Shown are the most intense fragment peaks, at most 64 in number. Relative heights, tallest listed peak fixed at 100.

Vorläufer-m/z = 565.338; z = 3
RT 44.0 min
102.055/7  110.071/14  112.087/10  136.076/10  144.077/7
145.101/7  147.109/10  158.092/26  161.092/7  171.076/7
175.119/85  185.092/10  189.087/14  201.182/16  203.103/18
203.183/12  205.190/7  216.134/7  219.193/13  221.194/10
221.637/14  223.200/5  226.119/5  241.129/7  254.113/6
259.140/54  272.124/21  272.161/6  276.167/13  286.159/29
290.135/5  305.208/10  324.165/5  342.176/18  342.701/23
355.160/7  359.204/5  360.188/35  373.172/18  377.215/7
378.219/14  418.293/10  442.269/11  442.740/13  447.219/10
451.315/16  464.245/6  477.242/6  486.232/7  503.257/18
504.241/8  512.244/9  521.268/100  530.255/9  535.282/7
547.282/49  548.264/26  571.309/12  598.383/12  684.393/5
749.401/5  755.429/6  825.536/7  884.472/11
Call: (itraq8)-HELAEIVFK(itraq8)
Confidence in the match: near certain, 99%
Runners-up: -
Elemental formula: C65[13C]14H128N18[15N]2O20; Theoretical neutral mass: 1693.0024 Da; Cleavages seen: 7 of 8; Measured neutral mass: 1692.992 Da; Order not fixed by the main ion series: I6-V7
Matched peaks: immonium E at 102.055 | immonium H at 110.071 | b1++ at 221.637 | b2++ at 286.159 | intact tag at 305.208 | b3++ at 342.701 | b4++ at 378.219 | b1 at 442.269 | b5++ at 442.740 | y1 at 451.315 | b2 at 571.309 | y2 at 598.383 | b3 at 684.393 | b4 at 755.429 | b5 at 884.472

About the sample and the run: The specimen is from Capra hircus. Recorded for this sample: strain: Anhui white goat; material: ovary; itraq mix: prepubertal and pubertal ovaries. Digestion protease: trypsin. MS used: Q Exactive HF.